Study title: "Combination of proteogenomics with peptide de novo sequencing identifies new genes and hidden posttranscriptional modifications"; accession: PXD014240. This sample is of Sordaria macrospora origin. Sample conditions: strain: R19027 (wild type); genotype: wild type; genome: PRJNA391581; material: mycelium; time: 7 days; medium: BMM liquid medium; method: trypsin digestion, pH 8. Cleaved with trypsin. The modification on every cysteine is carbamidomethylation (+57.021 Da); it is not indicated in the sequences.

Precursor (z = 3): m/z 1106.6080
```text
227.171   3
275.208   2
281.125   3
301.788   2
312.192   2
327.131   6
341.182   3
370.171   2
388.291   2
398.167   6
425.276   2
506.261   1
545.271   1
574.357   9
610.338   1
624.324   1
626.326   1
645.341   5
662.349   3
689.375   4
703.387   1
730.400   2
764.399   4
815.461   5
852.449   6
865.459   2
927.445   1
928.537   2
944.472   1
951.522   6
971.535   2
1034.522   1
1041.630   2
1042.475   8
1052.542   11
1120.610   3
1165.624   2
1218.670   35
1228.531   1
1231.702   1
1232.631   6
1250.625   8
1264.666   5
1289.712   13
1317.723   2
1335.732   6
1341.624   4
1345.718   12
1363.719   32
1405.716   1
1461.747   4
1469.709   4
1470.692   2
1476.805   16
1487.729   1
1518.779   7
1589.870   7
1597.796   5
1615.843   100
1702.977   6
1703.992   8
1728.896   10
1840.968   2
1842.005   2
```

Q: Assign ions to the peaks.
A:
m/z 275.208: y(2)
m/z 312.192: int PTL
m/z 327.131: int PGGD
m/z 341.182: b(4)-H2O
m/z 388.291: y(3)
m/z 398.167: int PGGDA
m/z 425.276: int PTLI
m/z 506.261: b(5)
m/z 545.271: b(6)-H2O
m/z 574.357: y(5)
m/z 662.349: b(7)
m/z 689.375: y(6)
m/z 730.400: b(14)-NH3 2+
m/z 852.449: y(7)
m/z 951.522: y(8)
m/z 1034.522: b(10)-H2O
m/z 1052.542: b(10)
m/z 1218.670: y(11)
m/z 1232.631: b(12)-H2O
m/z 1250.625: b(12)
m/z 1289.712: y(12)
m/z 1335.732: a(13)
m/z 1345.718: b(13)-H2O
m/z 1363.719: b(13)
m/z 1461.747: y(14)
m/z 1476.805: b(14)
m/z 1518.779: y(15)
m/z 1589.870: b(15)
m/z 1597.796: y(16)-H2O
m/z 1615.843: y(16)
m/z 1702.977: b(16)
m/z 1703.992: b(16) 13C
m/z 1728.896: y(17)
m/z 1842.005: y(18)

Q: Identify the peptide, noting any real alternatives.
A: {"AVSTFGVDKFPTLILLPGGDAPGLVYDGEIKK": "99%"}

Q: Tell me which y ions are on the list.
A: y2, y3, y5, y6, y7, y8, y11, y12, y14, y15, y16, y17 and y18.

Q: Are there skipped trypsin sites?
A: 2 left uncut: after K9 and K31.

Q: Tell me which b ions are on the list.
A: b5, b7, b10, b12, b13, b14, b15 and b16.

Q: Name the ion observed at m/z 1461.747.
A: m/z 1461.747 represents y(14), namely the last 14 residues (GDAPGLVYDGEIKK), charge 1+.